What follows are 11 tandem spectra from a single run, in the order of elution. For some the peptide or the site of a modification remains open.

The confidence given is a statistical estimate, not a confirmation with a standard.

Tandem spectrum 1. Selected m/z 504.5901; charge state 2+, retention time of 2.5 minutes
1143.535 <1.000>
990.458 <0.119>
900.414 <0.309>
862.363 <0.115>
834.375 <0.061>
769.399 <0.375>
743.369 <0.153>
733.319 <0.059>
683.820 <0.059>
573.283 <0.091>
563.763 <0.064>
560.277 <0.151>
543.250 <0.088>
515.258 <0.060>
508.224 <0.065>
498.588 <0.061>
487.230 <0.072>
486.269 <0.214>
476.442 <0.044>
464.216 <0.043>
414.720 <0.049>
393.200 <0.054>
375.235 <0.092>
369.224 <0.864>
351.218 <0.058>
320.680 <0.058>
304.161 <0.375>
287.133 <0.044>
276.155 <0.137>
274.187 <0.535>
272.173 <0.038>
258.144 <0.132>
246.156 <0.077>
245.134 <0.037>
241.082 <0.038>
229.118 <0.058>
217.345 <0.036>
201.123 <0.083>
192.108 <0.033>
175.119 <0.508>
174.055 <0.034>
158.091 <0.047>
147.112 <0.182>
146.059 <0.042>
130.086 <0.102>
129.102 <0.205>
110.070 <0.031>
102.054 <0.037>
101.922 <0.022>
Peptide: no reliable match

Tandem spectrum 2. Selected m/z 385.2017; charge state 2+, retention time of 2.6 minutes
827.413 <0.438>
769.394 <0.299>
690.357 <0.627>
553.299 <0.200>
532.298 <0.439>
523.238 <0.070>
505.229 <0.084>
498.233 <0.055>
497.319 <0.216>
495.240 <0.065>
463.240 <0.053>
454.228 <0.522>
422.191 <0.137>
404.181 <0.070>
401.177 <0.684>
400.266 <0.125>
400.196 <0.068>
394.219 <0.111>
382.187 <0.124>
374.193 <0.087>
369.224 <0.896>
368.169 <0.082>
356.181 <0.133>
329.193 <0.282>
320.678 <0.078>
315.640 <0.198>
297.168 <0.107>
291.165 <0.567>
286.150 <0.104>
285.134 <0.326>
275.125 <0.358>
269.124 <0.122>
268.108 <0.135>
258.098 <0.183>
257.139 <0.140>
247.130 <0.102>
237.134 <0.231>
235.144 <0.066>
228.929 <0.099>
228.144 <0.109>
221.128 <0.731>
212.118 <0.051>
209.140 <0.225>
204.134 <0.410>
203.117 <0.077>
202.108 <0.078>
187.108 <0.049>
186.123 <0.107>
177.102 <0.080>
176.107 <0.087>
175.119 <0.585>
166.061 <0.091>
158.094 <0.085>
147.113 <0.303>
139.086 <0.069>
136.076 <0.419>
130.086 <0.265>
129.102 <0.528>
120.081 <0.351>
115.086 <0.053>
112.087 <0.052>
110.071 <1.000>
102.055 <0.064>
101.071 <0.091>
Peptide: unassigned

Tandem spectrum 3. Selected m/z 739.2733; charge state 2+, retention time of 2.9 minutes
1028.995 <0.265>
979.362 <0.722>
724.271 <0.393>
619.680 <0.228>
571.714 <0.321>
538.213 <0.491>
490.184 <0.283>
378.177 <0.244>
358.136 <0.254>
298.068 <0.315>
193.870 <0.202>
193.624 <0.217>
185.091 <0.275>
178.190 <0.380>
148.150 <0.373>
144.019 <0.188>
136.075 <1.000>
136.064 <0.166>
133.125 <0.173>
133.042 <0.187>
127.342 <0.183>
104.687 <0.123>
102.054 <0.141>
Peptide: no peptide assigned

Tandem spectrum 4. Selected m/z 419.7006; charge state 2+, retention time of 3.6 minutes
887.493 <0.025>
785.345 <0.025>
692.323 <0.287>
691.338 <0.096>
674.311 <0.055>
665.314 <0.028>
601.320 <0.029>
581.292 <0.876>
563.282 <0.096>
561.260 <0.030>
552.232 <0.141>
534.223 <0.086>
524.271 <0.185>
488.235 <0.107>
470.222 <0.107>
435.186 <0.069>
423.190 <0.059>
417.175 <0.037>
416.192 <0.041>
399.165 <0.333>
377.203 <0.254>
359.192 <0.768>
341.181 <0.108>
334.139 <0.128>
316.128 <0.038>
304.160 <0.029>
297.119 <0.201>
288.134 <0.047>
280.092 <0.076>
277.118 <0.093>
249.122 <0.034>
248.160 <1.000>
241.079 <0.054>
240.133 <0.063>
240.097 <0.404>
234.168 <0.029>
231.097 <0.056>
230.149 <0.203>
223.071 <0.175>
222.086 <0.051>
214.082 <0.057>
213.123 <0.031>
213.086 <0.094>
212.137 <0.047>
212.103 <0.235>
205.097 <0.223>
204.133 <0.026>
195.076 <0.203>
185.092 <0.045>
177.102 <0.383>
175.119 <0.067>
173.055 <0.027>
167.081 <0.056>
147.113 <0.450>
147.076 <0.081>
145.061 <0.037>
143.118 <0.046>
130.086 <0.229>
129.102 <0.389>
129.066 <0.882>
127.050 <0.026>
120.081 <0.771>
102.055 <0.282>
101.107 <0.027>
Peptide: EQGFETK
Certainty: high
Intensity explained: 68%
Fragment matches:
- immonium K, 101.11
- a1, 102.06
- immonium F, 120.08
- y1-H2O, 129.10
- y1-NH3, 130.09
- y1, 147.11
- internal-GF-CO, 177.10
- internal-GF, 205.10
- internal-ET-H2O, 213.09
- y2-H2O, 230.15
- internal-ET, 231.10
- b2-H2O, 240.10
- b2-NH3, 241.08
- y2, 248.16
- internal-FE-CO, 249.12
- internal-FE, 277.12
- b3-H2O, 297.12
- internal-GFE-H2O, 316.13
- internal-GFE, 334.14
- y3-H2O, 359.19
- y3, 377.20
- internal-GFET, 435.19
- y4, 524.27
- y5-H2O, 563.28
- y5, 581.29
- y6-H2O, 691.34
- y6-NH3, 692.32

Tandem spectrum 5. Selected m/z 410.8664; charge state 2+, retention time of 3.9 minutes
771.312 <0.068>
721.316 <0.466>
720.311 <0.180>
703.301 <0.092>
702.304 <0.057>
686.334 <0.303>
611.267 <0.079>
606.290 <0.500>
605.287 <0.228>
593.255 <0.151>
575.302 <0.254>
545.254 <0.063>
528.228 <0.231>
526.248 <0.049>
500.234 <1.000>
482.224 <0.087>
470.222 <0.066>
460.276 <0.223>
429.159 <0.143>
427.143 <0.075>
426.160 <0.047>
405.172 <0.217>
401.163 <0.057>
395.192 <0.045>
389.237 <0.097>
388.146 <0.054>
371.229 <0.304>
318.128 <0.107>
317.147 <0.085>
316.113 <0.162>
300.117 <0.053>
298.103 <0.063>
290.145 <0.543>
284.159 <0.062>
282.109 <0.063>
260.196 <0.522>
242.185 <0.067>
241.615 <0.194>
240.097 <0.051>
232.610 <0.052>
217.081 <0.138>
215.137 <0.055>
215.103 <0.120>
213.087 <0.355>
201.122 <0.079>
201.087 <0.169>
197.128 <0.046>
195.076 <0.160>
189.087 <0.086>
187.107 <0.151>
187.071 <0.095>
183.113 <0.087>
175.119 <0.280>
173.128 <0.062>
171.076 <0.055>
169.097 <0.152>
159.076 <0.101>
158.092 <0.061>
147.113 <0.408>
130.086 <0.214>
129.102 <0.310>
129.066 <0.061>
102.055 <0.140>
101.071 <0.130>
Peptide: none found

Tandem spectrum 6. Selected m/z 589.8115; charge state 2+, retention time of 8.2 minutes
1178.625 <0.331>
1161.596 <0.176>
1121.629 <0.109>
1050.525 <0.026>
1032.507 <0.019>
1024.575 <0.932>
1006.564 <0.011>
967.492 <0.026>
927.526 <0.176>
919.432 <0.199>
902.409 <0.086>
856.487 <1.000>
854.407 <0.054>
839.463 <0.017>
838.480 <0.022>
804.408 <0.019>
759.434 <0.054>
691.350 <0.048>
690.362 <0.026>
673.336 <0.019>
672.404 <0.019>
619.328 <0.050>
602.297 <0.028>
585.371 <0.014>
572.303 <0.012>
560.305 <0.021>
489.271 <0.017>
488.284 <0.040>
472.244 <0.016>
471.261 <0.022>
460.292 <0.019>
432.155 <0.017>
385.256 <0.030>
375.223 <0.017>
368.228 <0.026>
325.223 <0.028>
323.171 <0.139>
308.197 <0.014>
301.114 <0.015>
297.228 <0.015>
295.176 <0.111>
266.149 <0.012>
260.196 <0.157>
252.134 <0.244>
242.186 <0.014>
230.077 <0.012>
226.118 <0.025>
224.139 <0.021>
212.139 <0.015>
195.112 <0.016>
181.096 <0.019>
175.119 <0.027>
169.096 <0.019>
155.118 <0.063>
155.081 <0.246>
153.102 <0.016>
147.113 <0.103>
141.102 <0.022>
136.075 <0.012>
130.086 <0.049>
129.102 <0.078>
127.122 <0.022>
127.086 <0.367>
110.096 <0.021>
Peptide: KQEFRDDIK
Certainty: low
Fragment matches:
- y1-H2O, 129.10
- y1-NH3, 130.09
- y1, 147.11
- y2-H2O, 242.19
- y2, 260.20
- y3, 375.22
- y4-H2O, 472.24
- b6, 804.41
- b7-NH3, 902.41
- b7, 919.43
- b8, 1032.51
- y8, 1050.53

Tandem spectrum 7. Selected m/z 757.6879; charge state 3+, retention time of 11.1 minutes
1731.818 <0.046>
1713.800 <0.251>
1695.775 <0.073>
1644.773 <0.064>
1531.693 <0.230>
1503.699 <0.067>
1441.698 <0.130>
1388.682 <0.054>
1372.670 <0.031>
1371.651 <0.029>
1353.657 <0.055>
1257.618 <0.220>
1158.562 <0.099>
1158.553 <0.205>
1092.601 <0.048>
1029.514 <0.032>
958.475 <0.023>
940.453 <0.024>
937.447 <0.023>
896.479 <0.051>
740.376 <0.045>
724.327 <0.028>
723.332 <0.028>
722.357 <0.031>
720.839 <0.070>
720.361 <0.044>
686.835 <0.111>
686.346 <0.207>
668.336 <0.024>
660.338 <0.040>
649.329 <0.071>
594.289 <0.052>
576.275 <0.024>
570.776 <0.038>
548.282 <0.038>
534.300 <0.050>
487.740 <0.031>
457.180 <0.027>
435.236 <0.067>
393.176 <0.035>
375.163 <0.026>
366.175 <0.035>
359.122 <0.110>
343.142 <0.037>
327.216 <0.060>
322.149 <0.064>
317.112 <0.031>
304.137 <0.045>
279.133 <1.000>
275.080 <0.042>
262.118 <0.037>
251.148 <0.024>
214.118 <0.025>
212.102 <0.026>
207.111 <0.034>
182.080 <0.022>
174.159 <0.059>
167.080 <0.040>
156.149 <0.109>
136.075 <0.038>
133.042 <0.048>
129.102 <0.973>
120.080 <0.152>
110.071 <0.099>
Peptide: unknown

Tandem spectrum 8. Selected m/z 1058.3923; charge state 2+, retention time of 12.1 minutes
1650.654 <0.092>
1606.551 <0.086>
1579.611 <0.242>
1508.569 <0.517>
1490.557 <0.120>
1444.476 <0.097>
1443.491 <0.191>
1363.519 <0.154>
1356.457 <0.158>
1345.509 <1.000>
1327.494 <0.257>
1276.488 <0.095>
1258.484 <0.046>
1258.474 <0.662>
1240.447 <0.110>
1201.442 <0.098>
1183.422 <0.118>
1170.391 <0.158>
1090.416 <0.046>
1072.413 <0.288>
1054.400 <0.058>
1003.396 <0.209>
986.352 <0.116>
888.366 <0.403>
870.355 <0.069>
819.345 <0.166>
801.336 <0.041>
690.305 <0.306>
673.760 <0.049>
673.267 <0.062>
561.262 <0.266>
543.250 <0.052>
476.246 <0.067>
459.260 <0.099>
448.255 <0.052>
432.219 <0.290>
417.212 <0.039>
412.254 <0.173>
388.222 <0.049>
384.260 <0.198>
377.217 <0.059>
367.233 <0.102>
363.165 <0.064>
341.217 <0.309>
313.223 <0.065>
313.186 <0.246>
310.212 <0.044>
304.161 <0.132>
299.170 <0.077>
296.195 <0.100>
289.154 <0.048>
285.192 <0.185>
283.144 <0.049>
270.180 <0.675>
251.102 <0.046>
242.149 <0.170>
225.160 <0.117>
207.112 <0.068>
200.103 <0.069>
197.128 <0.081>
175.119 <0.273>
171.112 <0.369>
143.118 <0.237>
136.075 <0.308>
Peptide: unassigned

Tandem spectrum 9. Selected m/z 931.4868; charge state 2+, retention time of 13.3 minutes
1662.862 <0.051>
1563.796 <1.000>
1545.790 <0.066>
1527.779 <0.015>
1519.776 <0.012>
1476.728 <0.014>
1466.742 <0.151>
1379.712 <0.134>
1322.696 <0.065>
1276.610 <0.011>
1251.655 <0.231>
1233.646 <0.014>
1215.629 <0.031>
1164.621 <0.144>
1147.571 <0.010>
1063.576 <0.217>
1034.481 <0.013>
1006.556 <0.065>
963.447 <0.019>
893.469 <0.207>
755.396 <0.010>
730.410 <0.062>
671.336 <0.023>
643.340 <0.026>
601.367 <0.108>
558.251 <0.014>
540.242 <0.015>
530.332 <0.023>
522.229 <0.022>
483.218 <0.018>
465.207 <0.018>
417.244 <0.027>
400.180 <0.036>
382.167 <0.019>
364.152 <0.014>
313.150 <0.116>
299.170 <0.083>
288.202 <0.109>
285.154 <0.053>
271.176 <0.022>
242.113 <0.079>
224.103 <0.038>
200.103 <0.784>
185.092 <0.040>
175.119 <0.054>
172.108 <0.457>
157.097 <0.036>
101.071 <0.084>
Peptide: no reliable match

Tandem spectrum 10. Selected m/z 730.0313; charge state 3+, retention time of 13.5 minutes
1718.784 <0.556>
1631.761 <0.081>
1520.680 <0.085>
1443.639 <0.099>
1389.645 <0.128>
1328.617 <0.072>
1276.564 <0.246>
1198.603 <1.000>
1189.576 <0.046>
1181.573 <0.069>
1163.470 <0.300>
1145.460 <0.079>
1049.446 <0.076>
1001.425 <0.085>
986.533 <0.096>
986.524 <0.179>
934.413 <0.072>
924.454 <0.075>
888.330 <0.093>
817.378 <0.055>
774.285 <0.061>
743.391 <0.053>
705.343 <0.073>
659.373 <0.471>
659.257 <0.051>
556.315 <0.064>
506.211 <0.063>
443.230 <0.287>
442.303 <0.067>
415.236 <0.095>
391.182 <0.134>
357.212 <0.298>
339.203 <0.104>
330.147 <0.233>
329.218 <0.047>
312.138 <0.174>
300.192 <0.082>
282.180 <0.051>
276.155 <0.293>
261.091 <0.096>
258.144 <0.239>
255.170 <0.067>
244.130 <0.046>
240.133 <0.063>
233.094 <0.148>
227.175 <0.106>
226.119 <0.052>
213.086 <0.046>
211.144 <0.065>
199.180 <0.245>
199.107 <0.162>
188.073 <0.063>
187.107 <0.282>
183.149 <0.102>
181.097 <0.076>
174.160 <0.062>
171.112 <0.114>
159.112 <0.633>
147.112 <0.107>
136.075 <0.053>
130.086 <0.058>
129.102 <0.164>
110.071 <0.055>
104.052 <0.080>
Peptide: no confident match

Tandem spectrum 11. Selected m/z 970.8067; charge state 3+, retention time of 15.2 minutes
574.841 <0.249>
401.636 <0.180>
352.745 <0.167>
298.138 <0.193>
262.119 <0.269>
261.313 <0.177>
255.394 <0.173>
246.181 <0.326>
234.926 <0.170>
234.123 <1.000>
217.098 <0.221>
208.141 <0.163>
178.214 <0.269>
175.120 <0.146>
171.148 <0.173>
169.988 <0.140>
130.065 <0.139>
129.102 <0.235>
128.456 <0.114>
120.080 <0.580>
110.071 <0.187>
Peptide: none found

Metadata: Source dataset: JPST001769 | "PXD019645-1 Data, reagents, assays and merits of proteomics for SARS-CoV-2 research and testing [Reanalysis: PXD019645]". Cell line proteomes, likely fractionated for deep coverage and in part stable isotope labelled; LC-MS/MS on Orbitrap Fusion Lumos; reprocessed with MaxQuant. Proteins were subjected to digestion with trypsin. Acquisition instrument: Orbitrap Fusion Lumos.